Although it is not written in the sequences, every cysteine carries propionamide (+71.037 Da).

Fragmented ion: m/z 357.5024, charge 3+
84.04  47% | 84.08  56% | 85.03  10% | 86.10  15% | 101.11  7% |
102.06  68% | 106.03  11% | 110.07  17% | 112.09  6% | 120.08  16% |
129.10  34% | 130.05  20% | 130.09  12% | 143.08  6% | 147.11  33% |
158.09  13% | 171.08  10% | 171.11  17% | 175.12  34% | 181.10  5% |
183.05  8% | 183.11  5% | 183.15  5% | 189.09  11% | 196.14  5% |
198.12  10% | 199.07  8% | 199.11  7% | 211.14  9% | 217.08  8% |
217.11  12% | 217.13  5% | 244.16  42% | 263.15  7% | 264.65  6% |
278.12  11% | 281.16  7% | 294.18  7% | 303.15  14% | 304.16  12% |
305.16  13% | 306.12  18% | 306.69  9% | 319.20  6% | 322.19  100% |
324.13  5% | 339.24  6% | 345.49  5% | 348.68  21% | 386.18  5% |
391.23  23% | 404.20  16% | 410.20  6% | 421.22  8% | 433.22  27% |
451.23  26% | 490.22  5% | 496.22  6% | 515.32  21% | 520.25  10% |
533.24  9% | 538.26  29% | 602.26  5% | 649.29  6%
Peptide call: KCTESEFR [99%]
Mods: only the fixed ones
Calculated monoisotopic mass: 1069.4862 Da
Intensity explained: 50%
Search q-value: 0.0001
Observed mass: 1069.485 Da
Fragment matches:
- imm E-H2O, 84.04
- imm K-NH3, 84.08
- a1, 101.11
- imm E, 102.06
- imm R-NH3, 112.09
- imm F, 120.08
- y1-NH3, 158.09
- y1, 175.12
- y3-H2O²⁺, 217.11
- b2, 303.15
- y2-NH3, 305.16
- y2, 322.19
- b3-H2O, 386.18
- b3, 404.20
- y3-H2O, 433.22
- y3, 451.23
- y4-H2O, 520.25
- b4, 533.24
- y4, 538.26
- b5-H2O, 602.26

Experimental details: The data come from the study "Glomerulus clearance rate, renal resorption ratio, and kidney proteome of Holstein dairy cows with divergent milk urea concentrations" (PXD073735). Organism(s): Bos taurus. Sample conditions: strain: German Holstein; material: kidney cortex and medulla; medium: total mixed ration, 15% crude protein. Proteolytic enzyme: trypsin. Instrument: Q Exactive HF.